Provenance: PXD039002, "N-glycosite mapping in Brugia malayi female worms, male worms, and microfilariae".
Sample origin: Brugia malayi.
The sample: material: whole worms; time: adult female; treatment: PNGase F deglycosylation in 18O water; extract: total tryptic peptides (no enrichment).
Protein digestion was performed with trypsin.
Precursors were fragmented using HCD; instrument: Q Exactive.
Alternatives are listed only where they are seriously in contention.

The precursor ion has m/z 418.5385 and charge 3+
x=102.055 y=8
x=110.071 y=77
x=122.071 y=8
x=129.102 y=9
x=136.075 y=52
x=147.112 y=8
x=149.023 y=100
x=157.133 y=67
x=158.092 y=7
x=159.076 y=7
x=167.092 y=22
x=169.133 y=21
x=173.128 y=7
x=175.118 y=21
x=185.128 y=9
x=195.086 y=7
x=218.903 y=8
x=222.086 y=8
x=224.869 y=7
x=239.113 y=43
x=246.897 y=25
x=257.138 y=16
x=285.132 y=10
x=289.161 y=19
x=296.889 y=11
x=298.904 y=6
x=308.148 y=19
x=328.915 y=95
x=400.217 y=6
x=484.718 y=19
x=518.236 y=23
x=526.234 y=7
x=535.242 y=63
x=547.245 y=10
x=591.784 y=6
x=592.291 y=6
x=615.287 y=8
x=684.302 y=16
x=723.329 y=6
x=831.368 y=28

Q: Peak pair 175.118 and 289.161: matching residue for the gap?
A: Subtraction gives 114.043, which matches the residue mass of asparagine (N) (114.043).

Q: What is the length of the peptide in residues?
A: Residues: 10.

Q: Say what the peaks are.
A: y1 +R = 175.118, y2 +N = 289.161, y4 +EE = 547.245, y5 +H = 684.302, y6 +F = 831.368, y7++ +H = 484.718, y8++ +T = 535.242, y9++ +I = 591.784, b2 +AI = 185.128, y1-NH3 = 158.092, y8-H2O++ = 526.234, a2 = 157.133, imm(E) = 102.055, imm(H) = 110.071, y9++ isotope = 592.291

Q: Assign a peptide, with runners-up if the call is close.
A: AITHFHEENR
ID confidence: 0.99